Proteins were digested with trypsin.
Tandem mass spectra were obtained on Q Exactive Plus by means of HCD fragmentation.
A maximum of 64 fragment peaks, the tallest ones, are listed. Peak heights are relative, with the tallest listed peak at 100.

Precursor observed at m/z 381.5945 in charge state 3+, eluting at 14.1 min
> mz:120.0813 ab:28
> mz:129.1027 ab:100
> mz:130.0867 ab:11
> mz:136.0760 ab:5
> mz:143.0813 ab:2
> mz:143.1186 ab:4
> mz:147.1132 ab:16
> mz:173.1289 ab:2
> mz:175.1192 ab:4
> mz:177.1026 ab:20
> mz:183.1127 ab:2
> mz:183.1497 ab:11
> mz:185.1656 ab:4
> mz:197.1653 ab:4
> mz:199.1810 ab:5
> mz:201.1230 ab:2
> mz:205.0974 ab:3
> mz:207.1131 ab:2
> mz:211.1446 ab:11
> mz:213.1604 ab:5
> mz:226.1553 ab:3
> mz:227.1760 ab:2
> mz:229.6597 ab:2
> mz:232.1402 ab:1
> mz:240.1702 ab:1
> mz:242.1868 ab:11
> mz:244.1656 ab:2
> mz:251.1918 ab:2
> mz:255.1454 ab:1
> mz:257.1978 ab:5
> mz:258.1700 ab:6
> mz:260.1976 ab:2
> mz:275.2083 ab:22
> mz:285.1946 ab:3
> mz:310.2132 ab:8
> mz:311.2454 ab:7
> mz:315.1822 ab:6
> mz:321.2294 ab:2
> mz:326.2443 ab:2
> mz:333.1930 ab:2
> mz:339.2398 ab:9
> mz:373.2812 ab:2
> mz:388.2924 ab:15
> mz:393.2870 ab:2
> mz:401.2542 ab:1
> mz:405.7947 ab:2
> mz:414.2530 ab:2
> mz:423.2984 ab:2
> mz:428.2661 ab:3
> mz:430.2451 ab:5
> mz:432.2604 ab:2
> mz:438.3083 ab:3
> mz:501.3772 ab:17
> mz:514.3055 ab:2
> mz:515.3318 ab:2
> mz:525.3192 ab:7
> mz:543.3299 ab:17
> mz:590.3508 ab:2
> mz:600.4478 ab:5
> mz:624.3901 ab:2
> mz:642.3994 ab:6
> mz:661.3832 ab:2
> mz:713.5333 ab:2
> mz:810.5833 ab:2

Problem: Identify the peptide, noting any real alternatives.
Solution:
#1 GFKPLVLLKK (99%)

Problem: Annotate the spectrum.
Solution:
immonium F	120.0813
y1-H2O+	129.1027
y1-NH3+	130.0867
y1+	147.1132
a2+	177.1026
PL-CO internal	183.1497
LV-CO internal	185.1656
LL-CO internal	199.1810
b2+	205.0974
b4-NH3++	207.1131
PL internal	211.1446
LV internal	213.1604
KP internal	226.1553
LL internal	227.1760
LK internal	242.1868
y4++	251.1918
y2-H2O+	257.1978
y2+	275.2083
PLV internal	310.2132
b3-H2O+	315.1822
LVL internal	326.2443
b3+	333.1930
KPL internal	339.2398
y3+	388.2924
y7++	405.7947
PLVL internal	423.2984
b4+	430.2451
KPLV internal	438.3083
y4+	501.3772
a5+	515.3318
b5-H2O+	525.3192
b5+	543.3299
y5+	600.4478
b6-H2O+	624.3901
b6+	642.3994
y6+	713.5333
y7+	810.5833

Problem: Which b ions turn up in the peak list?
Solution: b2, b3, b4, b5 and b6.

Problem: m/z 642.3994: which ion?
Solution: m/z 642.3994 is assigned as b6+, that is, the first 6 residues (GFKPLV), charge 1+.

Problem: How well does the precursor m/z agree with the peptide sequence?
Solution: The error is +2.6 ppm relative to the theoretical m/z of 381.5935.

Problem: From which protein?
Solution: X-ray repair cross-complementing protein 6 (XRCC6, P12956), residues 349 to 358.